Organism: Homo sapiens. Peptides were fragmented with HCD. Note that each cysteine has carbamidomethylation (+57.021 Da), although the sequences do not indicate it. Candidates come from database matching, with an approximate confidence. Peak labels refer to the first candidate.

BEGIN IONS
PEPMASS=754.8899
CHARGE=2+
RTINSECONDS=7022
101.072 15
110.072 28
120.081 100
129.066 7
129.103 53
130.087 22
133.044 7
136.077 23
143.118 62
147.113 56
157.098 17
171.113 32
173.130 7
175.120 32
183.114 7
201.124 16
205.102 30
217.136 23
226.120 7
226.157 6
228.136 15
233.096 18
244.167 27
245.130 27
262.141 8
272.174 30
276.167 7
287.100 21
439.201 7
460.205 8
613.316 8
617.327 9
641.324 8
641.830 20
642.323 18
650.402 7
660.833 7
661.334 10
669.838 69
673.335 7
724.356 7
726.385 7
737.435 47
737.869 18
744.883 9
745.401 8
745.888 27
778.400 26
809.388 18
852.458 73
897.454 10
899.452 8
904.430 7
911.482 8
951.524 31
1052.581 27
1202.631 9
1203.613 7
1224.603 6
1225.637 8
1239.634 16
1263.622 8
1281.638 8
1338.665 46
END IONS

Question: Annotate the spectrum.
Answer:
y1	147.113
y5	650.402
y6	737.435
y7	852.458
y8	951.524
y9	1052.581
y11	1224.603
y12	1281.638
y12++	641.324
y13	1338.665
y13++	669.838
y14++	726.385
b2	171.113
b3	228.136
y1-H2O	129.103
y1-NH3	130.087
y12-H2O	1263.622
y13-H2O++	660.833
y13-NH3++	661.334
b6-H2O	439.201
b14-NH3++	673.335
a2	143.118
parent-H2O++	745.888
int. TV-CO	173.130
int. TV-H2O	183.114
int. TV	201.124
int. GGGD	287.100
immonium F	120.081

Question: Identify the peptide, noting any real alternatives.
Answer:
1) GLGGGDTVDSSIFRK: 0.99